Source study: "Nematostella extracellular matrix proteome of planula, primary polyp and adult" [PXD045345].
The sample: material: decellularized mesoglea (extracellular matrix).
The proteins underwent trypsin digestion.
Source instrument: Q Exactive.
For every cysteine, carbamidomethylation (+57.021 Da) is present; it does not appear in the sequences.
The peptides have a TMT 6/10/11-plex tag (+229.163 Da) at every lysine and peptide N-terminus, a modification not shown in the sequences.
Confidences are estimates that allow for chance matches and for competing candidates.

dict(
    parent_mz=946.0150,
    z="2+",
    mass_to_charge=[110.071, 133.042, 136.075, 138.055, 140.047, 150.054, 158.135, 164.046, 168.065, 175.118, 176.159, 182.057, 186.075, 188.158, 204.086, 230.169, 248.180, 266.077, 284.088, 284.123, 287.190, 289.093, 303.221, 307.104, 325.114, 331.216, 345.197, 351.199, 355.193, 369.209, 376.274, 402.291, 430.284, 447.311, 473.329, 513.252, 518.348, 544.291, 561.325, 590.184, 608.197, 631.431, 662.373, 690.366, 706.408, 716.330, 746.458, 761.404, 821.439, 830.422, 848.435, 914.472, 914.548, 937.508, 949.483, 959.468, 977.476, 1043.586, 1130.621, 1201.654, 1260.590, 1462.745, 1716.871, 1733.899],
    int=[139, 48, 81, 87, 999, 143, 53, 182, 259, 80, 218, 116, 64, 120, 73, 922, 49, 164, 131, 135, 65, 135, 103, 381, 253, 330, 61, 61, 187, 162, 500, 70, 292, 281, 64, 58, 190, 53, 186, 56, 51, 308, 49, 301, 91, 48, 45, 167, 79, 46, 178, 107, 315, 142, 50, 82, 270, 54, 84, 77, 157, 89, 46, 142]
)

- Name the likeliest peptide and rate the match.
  {"TVMEASEPADIAAK": 0.99}

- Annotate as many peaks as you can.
  230.17: whole tag | 284.12: internal-PAD | 303.22: a1 | 331.22: b1 | 376.27: y1 | 402.29: a2 | 430.28: b2 | 447.31: y2 | 518.35: y3 | 561.33: b3 | 631.43: y4 | 662.37: a4 | 690.37: b4 | 746.46: y5 | 761.40: b5 | 830.42: b6-H2O | 848.44: b6 | 914.55: y7 | 949.48: a7 | 959.47: b7-H2O | 977.48: b7 | 1043.59: y8 | 1130.62: y9 | 1201.65: y10 | 1260.59: b10

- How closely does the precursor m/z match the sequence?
  A theoretical m/z of 946.0160 puts the error at -1.0 ppm.

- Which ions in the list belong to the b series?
  b1, b2, b3, b4, b5, b6, b7 and b10.